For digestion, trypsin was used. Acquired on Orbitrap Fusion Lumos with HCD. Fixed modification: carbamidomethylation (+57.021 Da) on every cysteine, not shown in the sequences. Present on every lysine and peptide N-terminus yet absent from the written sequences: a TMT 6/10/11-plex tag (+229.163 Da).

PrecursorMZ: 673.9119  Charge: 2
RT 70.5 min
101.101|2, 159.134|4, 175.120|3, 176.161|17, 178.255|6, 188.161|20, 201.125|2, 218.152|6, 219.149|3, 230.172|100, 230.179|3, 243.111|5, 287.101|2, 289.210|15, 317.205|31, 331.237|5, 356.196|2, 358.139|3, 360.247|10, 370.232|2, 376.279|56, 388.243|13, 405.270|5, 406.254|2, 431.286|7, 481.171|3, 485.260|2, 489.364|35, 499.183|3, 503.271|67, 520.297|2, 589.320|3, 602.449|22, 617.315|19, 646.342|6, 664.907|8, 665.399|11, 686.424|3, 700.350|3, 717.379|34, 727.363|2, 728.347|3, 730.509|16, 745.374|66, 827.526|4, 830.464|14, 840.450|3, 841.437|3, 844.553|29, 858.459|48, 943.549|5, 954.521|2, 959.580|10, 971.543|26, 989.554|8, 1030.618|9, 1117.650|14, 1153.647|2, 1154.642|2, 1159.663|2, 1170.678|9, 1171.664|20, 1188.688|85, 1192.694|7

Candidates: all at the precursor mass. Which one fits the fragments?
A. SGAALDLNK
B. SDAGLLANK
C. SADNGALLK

SADNGALLK, choice C.

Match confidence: 99%
Annotation:
230.172	whole tag
243.111	NGA internal
287.101	DNG internal
289.210	a1
317.205	b1
356.196	NGAL internal
358.139	ADNG internal
360.247	a2
370.232	b2-H2O
376.279	y1
388.243	b2
485.260	b3-H2O
489.364	y2
503.271	b3
589.320	a4
602.449	y3
617.315	b4
664.907	precursor-H2O++
665.399	precursor-NH3++
717.379	a6
727.363	b6-H2O
728.347	b6-NH3
730.509	y5
745.374	b6
827.526	y6-NH3
830.464	a7
840.450	b7-H2O
841.437	b7-NH3
844.553	y6
858.459	b7
943.549	a8
954.521	b8-NH3
959.580	y7
971.543	b8
1030.618	y8